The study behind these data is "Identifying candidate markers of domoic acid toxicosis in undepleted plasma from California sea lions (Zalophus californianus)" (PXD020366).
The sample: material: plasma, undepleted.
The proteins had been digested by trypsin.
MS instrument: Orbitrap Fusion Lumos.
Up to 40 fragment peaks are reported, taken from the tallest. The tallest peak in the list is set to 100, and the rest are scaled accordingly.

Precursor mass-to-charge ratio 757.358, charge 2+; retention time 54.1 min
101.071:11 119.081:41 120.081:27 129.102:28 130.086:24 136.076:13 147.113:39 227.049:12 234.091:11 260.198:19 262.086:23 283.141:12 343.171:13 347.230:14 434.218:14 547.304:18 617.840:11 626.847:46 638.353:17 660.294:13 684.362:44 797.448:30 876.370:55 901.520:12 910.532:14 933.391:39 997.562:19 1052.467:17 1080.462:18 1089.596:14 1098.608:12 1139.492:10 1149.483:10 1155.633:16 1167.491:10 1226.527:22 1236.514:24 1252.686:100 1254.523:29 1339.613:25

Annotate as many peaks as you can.
- 876.370: b7
- 147.113: y1
- 933.391: b8
- 1254.523: b11
- 129.102: y1-H2O
- 120.081: imm F
- 130.086: y1-NH3
- 1236.514: b11-H2O
- 1226.527: a11
- 260.198: y2
- 1080.462: b9
- 1052.467: a9
- 638.353: y6
- 347.230: y3
- 343.171: b3
- 660.294: b5
- 1139.492: a10
- 1167.491: b10
- 1149.483: b10-H2O

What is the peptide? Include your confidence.
ARDWMTDGFSSLK
Chance of being right: 99%